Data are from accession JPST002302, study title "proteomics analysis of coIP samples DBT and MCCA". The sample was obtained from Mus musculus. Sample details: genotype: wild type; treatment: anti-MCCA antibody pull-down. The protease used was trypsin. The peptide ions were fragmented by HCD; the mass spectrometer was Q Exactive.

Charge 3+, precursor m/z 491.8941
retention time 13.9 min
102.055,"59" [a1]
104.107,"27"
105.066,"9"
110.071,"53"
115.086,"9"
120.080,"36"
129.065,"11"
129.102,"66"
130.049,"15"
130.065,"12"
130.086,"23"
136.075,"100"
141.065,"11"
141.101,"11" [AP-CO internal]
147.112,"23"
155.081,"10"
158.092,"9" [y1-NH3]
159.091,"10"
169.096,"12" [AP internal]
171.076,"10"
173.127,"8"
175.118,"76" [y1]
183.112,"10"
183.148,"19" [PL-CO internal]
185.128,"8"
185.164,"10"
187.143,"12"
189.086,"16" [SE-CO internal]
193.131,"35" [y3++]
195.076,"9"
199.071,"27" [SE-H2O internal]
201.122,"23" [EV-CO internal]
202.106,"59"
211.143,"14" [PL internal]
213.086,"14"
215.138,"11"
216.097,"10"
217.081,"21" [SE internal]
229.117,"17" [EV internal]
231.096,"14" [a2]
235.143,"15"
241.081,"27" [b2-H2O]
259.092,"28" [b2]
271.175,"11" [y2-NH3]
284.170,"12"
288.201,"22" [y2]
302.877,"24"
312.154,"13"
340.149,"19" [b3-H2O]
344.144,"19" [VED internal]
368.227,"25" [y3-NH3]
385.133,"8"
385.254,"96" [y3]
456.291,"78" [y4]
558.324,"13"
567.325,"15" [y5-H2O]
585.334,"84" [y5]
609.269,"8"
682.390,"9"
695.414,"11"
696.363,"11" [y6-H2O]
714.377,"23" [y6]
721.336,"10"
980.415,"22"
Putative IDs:
1. EEVEDASEEAPLR 0.99
Modified residues: none
Elemental formula: C60H96N16O27
Theoretical neutral mass: 1472.6631 Da
Precursor mass error: -1.8 ppm
Share of listed intensity explained: 53%
Bonds covered: 7 of 12
Organism: Mus musculus
Observed mass: 1472.660 Da